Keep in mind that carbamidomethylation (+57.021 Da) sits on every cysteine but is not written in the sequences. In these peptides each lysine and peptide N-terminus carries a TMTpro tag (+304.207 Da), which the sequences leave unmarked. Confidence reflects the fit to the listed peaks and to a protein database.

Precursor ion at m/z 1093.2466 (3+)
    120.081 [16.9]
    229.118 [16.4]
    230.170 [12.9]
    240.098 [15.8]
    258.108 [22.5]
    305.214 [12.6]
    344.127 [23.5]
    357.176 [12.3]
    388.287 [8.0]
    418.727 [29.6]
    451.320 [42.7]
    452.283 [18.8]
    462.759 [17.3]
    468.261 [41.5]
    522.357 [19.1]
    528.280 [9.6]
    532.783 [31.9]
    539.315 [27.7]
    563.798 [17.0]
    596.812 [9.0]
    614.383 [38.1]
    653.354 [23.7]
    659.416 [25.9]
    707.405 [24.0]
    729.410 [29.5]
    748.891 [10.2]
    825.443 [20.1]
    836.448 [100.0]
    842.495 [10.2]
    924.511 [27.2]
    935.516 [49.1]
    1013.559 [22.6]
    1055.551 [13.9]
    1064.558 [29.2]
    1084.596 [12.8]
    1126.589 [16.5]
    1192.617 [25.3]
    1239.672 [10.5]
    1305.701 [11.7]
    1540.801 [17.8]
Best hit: FSPAEVEQLFALTPMDLAGNIDYK - high
Modified residues: only the fixed ones
Bond coverage: 15 of 23
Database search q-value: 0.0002
Protein: Myosin regulatory light chain 2, atrial isoform (Myl7, Q9QVP4)
Position in protein: 138-161
Measured neutral mass: 3276.718 Da
Peak labels: [(120.081, "F immonium"), (229.118, "int EV"), (240.098, "int EQ-H2O"), (258.108, "int EQ"), (305.214, "intact tag"), (344.127, "int PMD"), (357.176, "int VEQ"), (451.320, "y1"), (452.283, "b1"), (539.315, "b2"), (614.383, "y2"), (707.405, "b4"), (729.410, "y3"), (836.448, "b5"), (842.495, "y4"), (935.516, "b6"), (1013.559, "y6"), (1064.558, "b7"), (1084.596, "y7"), (1192.617, "b8"), (1305.701, "b9"), (1540.801, "y11")]

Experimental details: The sample comes from Mus musculus. Recorded for this sample: strain: C57BL/6J; material: embryonic heart ventricle; time: embryonic day 15.5; multiplexed genotypes: wild type and homozygous Actn2 p.Met228Thr (6 each). Digestion was done with trypsin. Instrument of acquisition: Q Exactive HF.